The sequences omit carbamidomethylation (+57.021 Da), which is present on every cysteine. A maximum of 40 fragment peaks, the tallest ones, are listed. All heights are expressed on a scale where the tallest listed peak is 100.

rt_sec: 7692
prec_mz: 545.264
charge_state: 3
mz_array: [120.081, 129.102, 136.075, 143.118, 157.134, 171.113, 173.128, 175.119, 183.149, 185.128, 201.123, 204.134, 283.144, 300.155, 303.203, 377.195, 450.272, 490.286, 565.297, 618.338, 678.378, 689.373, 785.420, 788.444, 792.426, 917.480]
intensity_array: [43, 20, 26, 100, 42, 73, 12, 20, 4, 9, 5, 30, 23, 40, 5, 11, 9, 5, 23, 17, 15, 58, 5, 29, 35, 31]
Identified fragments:
120.081 imm(F)
129.102 y1-H2O
204.134 y2
303.203 y3
450.272 y4
565.297 y5
678.378 y6
792.426 y7
Putative IDs:
- AAQNDDQVNIDFVGK (0.90)
PTMs: none
Molecular formula: C69H108N20O26
Calculated mass: 1632.7744 Da
Share of listed intensity explained: 26%
Backbone bonds with an ion: 6 of 14
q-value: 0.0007
Protein match: Trigger factor (tig, Q88KJ1)
Species: Pseudomonas putida
Measured neutral mass: 1632.770 Da
Order not shown by the fragments: A1-V8, G14-K15
Likely interfering peptide: GIEVAQIAMR (2+, m/z 544.30): b2 171.113, y1 175.119, b3 300.155, y3 377.195, y5 618.338, y6 689.373, y7 788.444, y8 917.480

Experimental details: The biological source of the sample is Pseudomonas putida KT2440. Experimental condition: strain: PaW85 (KT2440 isogenic); material: whole cells; genotype: truA deletion; medium: M9 glucose + casamino acids; time: mid-log phase. Protein digestion was performed with trypsin. What were the spectra measured on? LTQ Orbitrap XL.